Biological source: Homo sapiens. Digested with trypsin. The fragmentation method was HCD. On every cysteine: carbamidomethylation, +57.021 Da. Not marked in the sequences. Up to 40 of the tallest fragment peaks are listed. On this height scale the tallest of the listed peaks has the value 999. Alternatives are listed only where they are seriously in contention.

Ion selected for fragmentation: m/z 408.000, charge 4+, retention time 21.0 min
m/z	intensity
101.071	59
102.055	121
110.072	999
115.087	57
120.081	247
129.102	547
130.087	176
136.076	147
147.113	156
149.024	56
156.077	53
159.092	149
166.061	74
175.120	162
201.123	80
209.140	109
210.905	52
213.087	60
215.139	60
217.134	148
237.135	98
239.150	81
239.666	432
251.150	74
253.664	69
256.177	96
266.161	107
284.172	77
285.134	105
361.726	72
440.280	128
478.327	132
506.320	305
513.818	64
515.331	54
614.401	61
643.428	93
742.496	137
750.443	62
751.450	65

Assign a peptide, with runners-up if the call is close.
VRLHPFHVIRINK
Certainty: 0.90

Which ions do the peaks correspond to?
| m/z | ion |
|---|---|
| 110.072 | immonium H |
| 120.081 | immonium F |
| 129.102 | y1-H2O |
| 130.087 | y1-NH3 |
| 147.113 | y1 |
| 209.140 | int HV-CO |
| 237.135 | int HV |
| 239.150 | b2-NH3 |
| 251.150 | int LH |
| 253.664 | b4(2+) |
| 256.177 | b2 |
| 285.134 | int FH |
| 440.280 | y7(2+) |
| 478.327 | a4 |
| 506.320 | b4 |
| 513.818 | y8(2+) |
| 643.428 | y5 |
| 742.496 | y6 |
| 750.443 | b6 |